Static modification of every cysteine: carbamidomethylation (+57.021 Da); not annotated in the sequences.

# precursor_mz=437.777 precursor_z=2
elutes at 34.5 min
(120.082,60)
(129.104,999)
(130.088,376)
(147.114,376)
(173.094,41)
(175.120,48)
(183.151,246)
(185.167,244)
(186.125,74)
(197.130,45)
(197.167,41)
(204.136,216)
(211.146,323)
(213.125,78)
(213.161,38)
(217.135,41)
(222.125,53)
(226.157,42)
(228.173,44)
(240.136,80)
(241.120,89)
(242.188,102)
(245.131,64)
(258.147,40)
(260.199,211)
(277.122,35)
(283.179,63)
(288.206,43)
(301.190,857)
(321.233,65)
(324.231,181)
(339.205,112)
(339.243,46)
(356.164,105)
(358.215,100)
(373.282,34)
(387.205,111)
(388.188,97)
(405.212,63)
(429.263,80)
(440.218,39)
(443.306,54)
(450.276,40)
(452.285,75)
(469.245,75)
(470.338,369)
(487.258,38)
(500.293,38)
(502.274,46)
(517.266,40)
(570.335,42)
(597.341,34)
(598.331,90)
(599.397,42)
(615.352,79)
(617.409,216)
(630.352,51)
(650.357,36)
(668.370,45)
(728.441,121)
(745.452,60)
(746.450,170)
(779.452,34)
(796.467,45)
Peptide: KQ[Deamidated]FPLLK
Confidence: 99%
Modified residues: deamidation on Q2
Molecular formula: C43H71N9O10
Matched intensity: 53%
Bonds covered: 6 of 6
Order taken from the database: none
Ion assignments: y1 +K 147.114, y2 +L 260.199, y3 +L 373.282, y4 +P 470.338, y5 +F 617.409, y6 +Q[Deamidated] 746.450, b2 +KQ[Deamidated] 258.147, b3 +F 405.212, b4 +P 502.274, b5 +L 615.352, b6 +L 728.441, y1-H2O 129.104, y1-NH3 130.088, y2-H2O 242.188, b2-H2O 240.136, b2-NH3 241.120, b3-H2O 387.205, b3-NH3 388.188, b5-H2O 597.341, b5-NH3 598.331, parent-NH3++ 429.263, internal-PLL 324.231, internal-FPL 358.215, internal-Q[Deamidated]FPL 487.258, imm. F 120.082

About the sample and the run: The biological material was derived from Homo sapiens. Digested with trypsin. MS/MS fragmentation: HCD.